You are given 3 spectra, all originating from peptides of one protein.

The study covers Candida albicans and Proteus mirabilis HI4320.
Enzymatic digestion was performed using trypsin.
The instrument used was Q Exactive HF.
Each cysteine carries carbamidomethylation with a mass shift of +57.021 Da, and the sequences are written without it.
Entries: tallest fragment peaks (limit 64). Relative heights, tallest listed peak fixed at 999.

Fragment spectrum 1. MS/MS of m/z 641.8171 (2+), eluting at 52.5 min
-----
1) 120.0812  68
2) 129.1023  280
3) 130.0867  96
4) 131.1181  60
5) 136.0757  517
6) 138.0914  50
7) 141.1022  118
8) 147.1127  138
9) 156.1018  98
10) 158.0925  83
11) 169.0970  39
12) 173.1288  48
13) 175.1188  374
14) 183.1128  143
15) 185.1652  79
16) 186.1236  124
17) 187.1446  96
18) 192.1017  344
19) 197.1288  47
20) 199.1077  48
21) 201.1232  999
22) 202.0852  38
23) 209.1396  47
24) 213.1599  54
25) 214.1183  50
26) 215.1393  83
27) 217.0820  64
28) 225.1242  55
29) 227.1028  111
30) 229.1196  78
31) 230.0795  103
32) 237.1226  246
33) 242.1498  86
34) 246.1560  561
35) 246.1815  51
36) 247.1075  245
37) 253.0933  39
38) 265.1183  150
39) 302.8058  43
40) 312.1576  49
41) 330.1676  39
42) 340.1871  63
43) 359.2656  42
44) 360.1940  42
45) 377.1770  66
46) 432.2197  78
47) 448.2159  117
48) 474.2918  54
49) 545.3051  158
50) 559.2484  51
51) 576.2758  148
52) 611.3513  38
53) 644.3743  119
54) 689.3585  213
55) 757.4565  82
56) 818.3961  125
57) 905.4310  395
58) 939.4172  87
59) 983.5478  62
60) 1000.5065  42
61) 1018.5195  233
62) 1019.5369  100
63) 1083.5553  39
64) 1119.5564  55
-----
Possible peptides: {"YTLSELQASDR": "99%"}
Fragment annotation: 136.0757 -> Y immonium, 158.0925 -> y1-NH3, 175.1188 -> y1, 237.1226 -> a2, 247.1075 -> b2-H2O, 265.1183 -> b2, 312.1576 -> int LSE-H2O, 330.1676 -> int LSE, 360.1940 -> b3-H2O, 377.1770 -> y3, 448.2159 -> y4, 559.2484 -> y5-NH3, 576.2758 -> y5, 689.3585 -> y6, 818.3961 -> y7, 905.4310 -> y8, 1000.5065 -> y9-H2O, 1018.5195 -> y9, 1119.5564 -> y10

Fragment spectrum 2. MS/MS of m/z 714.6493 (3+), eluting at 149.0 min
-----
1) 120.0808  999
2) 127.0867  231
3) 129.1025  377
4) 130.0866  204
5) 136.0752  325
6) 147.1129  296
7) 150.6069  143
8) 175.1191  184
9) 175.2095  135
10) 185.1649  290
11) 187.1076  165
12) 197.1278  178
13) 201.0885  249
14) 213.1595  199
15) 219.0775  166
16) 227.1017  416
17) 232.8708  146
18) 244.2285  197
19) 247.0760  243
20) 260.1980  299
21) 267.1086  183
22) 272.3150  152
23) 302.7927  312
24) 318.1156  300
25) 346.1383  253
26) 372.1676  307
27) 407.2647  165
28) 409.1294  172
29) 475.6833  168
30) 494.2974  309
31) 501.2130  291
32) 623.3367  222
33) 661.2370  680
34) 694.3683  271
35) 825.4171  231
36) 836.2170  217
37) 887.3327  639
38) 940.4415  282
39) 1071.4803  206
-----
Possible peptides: {"SFHECPEIAMDMAESFIK": "99%"}
Fragment annotation: 120.0808 -> F immonium, 129.1025 -> y1-H2O, 130.0866 -> y1-NH3, 147.1129 -> y1, 201.0885 -> int AE, 219.0775 -> int MD-CO, 227.1017 -> int PE, 247.0760 -> int MD, 260.1980 -> y2, 267.1086 -> int HE, 372.1676 -> b3, 407.2647 -> y3, 494.2974 -> y4, 501.2130 -> b4, 623.3367 -> y5, 661.2370 -> b5, 694.3683 -> y6, 825.4171 -> y7, 887.3327 -> b7, 940.4415 -> y8, 1071.4803 -> y9

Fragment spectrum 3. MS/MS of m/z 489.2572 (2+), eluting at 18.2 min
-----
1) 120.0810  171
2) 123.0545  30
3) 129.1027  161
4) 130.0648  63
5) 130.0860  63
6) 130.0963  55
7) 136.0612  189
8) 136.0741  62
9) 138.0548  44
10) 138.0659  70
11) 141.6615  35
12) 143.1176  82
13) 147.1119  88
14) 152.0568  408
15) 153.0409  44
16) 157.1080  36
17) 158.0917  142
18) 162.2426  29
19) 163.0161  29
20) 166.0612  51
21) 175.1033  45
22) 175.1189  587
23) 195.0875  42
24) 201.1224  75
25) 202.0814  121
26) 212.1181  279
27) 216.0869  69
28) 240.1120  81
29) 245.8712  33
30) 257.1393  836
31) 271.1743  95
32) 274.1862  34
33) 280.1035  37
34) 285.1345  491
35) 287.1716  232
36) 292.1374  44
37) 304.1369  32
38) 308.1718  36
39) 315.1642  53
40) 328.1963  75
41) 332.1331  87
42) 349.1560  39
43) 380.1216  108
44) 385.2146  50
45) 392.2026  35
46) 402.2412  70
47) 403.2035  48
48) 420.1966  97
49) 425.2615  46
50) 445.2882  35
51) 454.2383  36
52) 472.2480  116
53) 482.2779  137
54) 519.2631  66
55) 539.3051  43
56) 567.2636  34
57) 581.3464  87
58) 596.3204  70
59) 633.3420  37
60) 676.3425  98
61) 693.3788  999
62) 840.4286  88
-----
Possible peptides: {"HFPGHGAVR": "99%"}
Fragment annotation: 120.0810 -> F immonium, 157.1080 -> y1-H2O, 158.0917 -> y1-NH3, 175.1189 -> y1, 195.0875 -> int GH, 257.1393 -> a2, 274.1862 -> y2, 285.1345 -> b2, 328.1963 -> y3-NH3, 402.2412 -> y4, 420.1966 -> int PGHGA, 519.2631 -> int PGHGAV, 539.3051 -> y5, 596.3204 -> y6, 693.3788 -> y7

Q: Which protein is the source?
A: Beta-hexosaminidase (nagZ, B4EVE7, Proteus mirabilis).

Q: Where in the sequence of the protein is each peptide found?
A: SFHECPEIAMDMAESFIK (134-151), HFPGHGAVR (164-172), YTLSELQASDR (310-320).

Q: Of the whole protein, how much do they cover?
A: 38 of 339 residues (11%).